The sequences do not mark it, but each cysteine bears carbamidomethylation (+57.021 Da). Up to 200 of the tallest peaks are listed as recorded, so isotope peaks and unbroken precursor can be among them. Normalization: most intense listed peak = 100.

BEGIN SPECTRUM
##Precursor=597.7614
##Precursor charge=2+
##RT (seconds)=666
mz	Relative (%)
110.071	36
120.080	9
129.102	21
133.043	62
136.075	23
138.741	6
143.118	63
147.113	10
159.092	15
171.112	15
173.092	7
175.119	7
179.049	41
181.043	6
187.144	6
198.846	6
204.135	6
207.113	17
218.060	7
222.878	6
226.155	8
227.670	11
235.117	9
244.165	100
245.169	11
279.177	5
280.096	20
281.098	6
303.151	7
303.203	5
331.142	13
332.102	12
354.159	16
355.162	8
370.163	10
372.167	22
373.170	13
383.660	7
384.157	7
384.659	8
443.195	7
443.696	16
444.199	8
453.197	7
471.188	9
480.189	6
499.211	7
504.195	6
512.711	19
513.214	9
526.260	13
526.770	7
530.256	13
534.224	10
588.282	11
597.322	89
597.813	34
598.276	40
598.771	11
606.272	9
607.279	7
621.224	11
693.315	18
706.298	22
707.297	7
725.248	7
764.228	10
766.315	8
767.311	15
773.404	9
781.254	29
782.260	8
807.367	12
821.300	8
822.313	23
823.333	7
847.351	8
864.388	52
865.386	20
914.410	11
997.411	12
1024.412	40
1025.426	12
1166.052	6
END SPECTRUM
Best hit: GLCGNYNGDPK [0.99]
PTMs: only the fixed ones; Explained intensity: 40%; Cleavages seen: 7 of 10; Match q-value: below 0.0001; Protein match: IgGFc-binding protein (FCGBP, Q9Y6R7); Protein's organism: Homo sapiens; Observed mass: 1193.508 Da
Peak assignments:
  147.11 y1
  244.17 y2
  530.26 y5
  693.32 y6
  807.37 y7
  864.39 y8
  1024.41 y9
  512.71 y9 2+
  171.11 b2
  331.14 b3
  129.10 y1-H2O
  226.16 y2-H2O
  847.35 y8-NH3
  504.20 y9-NH3 2+
  143.12 a2
  303.15 a3
  332.10 CGN internal
  133.04 imm. C(cam)
  136.08 imm. Y
  245.17 y2 13C
  513.21 y9 2+ 13C
  865.39 y8 13C

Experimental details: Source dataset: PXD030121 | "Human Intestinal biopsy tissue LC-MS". The biological source of the sample is Homo sapiens. The sample: material: colon biopsy tissue; clinical group: severe ulcerative colitis; treatment: none (no infliximab history). The digesting enzyme was trypsin. Mass spectrometer: Orbitrap Exploris 480. Fragmentation method: HCD.